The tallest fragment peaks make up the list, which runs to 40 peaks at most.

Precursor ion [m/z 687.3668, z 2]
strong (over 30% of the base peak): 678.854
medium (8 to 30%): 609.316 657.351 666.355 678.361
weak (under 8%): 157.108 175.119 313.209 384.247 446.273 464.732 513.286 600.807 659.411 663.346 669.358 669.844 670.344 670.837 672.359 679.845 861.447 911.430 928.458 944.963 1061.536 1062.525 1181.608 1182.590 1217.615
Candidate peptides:
  RRAEQASELASR - near certain, 99%
Modified residues: none
Monoisotopic mass: 1372.7171 Da
Bond coverage: 6 of 11
Neutral mass: 1372.719 Da
Annotated peaks: y1 +R = 175.12 | y4 +LAS = 446.27 | y8 = 861.45 | y10 +AE = 1061.54 | y11 +R = 1217.62 | y11²⁺ = 609.32 | b2 +RR = 313.21 | b3 +A = 384.25 | b4 +E = 513.29 | b8 = 928.46 | b8²⁺ = 464.73 | y1-H2O = 157.11 | y11-NH3²⁺ = 600.81 | b8-NH3 = 911.43 | b11-H2O = 1181.61 | b11-NH3 = 1182.59 | prec-H2O²⁺ = 678.36 | prec-NH3²⁺ = 678.85

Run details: The origin of the sample is Akkermansia muciniphila ATCC BAA-835. Recorded for this sample: strain: MucT (ATCC BAA-835); material: cells; medium: basal medium; treatment: vehicle control; time: 21 h. Cleavage enzyme: trypsin. Precursors were fragmented using HCD; instrument: Orbitrap Exploris 480.